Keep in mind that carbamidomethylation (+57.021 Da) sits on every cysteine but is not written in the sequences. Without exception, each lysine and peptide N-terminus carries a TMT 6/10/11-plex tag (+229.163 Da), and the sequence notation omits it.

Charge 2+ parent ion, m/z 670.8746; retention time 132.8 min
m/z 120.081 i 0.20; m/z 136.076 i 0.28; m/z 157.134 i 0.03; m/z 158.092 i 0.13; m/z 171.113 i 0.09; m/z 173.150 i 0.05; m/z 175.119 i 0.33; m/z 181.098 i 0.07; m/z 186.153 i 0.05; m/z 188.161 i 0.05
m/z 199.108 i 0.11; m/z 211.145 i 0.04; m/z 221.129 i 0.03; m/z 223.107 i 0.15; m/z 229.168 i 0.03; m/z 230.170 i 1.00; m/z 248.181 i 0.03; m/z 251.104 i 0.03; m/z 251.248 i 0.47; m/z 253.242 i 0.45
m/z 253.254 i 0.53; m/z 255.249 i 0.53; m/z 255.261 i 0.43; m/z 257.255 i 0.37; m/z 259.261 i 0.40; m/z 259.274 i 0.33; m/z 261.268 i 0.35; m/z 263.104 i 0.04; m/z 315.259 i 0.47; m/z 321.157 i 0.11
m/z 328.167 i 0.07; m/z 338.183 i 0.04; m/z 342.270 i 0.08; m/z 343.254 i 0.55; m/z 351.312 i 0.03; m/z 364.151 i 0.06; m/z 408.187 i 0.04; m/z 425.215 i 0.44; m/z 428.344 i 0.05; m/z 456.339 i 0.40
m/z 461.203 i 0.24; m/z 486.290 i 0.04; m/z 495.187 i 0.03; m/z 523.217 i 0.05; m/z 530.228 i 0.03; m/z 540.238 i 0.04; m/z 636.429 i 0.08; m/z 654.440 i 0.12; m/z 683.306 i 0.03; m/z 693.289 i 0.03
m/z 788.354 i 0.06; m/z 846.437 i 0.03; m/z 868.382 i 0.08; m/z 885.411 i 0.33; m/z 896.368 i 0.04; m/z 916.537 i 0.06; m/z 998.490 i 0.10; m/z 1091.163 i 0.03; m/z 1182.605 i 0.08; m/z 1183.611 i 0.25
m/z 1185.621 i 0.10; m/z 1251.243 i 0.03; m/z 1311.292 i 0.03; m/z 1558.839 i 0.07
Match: IIPTFDSYR, firm
Mods: only the fixed ones; Calculated monoisotopic mass: 1339.7339 Da; Mass error: +0.6 ppm; Share of listed intensity explained: 48%; Cleavages seen: 8 of 8; Taxon: Mytilus galloprovincialis; Precursor neutral mass: 1339.735 Da; Order taken from the database: none
Marked peaks:
175.119: y1 +R
338.183: y2 +Y
425.215: y3 +S
540.238: y4 +D
788.354: y6 +TF
885.411: y7 +P
998.490: y8 +I
343.254: b1 +I
456.339: b2 +I
654.440: b4 +PT
916.537: b6 +FD
158.092: y1-NH3
321.157: y2-NH3
408.187: y3-NH3
523.217: y4-NH3
868.382: y7-NH3
636.429: b4-H2O
315.259: a1
428.344: a2
364.151: internal TFD
461.203: internal PTFD
120.081: imm. F
136.076: imm. Y
230.170: whole tag

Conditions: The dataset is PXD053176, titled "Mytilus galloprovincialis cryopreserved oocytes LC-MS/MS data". Species: Mytilus galloprovincialis. Experimental condition: material: oocytes; multiplexed conditions: seawater control, DMSO 1.5 M, ethylene glycol 1.5 M, each cryoprotectant with flash freezing or monitored slow freezing; fraction: 6. Digestion enzyme: trypsin. MS instrument: LTQ Orbitrap Elite.